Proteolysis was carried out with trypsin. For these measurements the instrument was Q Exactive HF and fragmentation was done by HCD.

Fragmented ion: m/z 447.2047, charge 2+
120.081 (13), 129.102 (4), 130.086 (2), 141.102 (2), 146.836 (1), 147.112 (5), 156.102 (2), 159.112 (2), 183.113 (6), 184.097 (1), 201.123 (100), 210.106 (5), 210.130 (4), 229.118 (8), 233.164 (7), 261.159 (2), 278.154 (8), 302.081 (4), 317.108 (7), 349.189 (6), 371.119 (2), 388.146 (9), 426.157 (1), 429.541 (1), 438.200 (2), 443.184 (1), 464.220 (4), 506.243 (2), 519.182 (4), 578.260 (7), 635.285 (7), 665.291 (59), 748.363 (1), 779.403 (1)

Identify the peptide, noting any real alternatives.
1. DLSNDAMK, 99%

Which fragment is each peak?
201.123 is a2, 665.291 is y6, 388.146 is internal-SNDA, 229.118 is b2, 278.154 is y2, 317.108 is internal-SND, 578.260 is y5, 349.189 is y3, 147.112 is y1, 129.102 is y1-H2O, 464.220 is y4, 130.086 is y1-NH3, 438.200 is precursor-H2O++

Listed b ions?
b2.

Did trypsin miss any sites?
None present.

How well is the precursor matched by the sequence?
Theory gives m/z 447.2053; the error is then -1.3 ppm.

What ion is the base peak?
The ion a2 gives the peak at m/z 201.123; it corresponds to the first 2 residues (DL), charge 1+, minus CO.